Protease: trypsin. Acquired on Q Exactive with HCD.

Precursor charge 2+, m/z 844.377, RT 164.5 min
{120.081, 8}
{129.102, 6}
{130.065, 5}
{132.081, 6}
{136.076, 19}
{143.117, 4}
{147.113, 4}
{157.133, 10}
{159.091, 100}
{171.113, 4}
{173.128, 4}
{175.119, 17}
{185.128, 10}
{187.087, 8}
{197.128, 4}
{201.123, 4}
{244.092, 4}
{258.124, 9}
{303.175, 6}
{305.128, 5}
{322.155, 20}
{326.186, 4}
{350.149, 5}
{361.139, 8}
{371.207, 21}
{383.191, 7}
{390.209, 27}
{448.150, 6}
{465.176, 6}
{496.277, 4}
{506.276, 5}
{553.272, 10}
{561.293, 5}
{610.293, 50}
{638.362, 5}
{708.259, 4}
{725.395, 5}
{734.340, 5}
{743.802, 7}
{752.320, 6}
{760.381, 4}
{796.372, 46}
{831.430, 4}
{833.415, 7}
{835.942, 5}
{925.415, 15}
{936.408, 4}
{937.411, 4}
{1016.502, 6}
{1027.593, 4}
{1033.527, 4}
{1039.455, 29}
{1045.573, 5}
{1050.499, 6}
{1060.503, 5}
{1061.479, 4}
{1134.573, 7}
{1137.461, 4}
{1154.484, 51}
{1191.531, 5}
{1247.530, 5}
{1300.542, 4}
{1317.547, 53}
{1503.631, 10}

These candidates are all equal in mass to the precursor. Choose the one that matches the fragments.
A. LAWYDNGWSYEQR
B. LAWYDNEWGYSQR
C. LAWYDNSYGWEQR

B, which is LAWYDNEWGYSQR. b and y ions matched to peaks: 10 for A, 14 for B and 10 for C.

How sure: 99%
Peak labels:
Y immonium: 136.076
a2: 157.133
W immonium: 159.091
y1: 175.119
b2: 185.128
internal-NE: 244.092
internal-AW: 258.124
y2: 303.175
internal-WY-CO: 322.155
internal-WY: 350.149
b3: 371.207
y3: 390.209
internal-WYD: 465.176
y4: 553.272
y5: 610.293
y11-NH3++: 743.802
y11++: 752.320
y6: 796.372
y7: 925.415
y8: 1039.455
y9-NH3: 1137.461
y9: 1154.484
y10: 1317.547
y11: 1503.631